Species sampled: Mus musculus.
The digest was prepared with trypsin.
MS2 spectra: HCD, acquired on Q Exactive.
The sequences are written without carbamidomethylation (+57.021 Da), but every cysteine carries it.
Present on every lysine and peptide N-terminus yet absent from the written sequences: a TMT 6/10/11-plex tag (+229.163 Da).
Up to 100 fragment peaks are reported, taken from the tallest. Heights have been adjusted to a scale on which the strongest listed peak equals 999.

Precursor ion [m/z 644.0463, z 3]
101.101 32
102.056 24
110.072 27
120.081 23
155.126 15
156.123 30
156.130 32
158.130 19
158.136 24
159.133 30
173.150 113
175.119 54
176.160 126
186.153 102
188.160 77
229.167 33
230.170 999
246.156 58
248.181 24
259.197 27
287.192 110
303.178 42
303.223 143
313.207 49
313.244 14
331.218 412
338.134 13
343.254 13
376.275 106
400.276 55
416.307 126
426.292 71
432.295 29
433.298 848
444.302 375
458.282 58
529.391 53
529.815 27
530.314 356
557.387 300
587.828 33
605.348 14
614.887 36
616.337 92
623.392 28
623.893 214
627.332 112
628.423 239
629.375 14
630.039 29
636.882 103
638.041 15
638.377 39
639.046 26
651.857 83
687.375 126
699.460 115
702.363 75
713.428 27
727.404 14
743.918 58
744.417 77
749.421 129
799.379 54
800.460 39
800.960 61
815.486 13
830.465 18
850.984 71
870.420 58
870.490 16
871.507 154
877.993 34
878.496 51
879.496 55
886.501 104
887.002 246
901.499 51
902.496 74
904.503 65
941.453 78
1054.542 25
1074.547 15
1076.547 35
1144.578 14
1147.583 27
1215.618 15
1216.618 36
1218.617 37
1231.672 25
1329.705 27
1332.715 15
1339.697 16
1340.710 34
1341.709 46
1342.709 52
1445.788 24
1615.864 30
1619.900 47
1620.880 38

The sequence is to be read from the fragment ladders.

The neutral mass calculated from the precursor m/z 644.0463 and charge 3+ is 1929.117 Da.

y fragments, read from the C-terminus, starting with one water and one proton (19.018):
y1 376.275: +357.257 = K(+229.16)
y2 433.298: +57.023 = G
y4 605.348: +172.050 = a mass that would fit D + G
y5 702.363: +97.015 = D(-18.01)
y(n) 1231.672: +529.309 = residues left unassigned
End of the y ladder to MH+: 698.45 = residues left unassigned

b-ion series, N-terminus onward, starting at 1.007 (a proton):
b1 331.218: +330.211 = T with the terminal +229.16
b2 444.302: +113.084 = L/I
b3 557.387: +113.085 = L/I
b4 628.423: +71.036 = A
b5 699.460: +71.037 = A
b7 871.507: +172.047 = a mass that would fit D + G

Joining the ladders at b 871.507 and y 702.363: 357.26 = K(+229.16)

Sequence with mass gaps: TLLAA[172.047 Da]KD[-18.0106][172.050 Da]GK. L = Leu or Ile.

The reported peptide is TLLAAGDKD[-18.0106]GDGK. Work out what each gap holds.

GD accounts for the 172.047 gap (calc. 172.048).
GD accounts for the 172.050 gap (calc. 172.048).
The whole peptide comes to 1929.114 Da, against 1929.117 measured.

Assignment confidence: 90%
Fragment ions: 230.17 (cleaved tag); 303.18 (y4(2+)); 303.22 (a1); 331.22 (b1); 376.28 (y1); 416.31 (a2); 426.29 (b2-18); 433.30 (y2); 444.30 (b2); 529.39 (a3); 530.31 (y6(2+)); 557.39 (b3); 587.83 (y7(2+)); 605.35 (y4); 614.89 (b8(2+)); 616.34 (y8(2+)); 627.33 (GDKD[-18.0106] internal); 628.42 (b4); 638.04 (prec-18(3+)); 651.86 (y9(2+)); 687.38 (y10(2+)); 699.46 (b5); 702.36 (y5); 743.92 (y11(2+)); 744.42 (y11(2+) isotope); 749.42 (b11(2+)); 800.46 (y12(2+)); 800.96 (y12(2+) isotope); 871.51 (b7); 1231.67 (y8)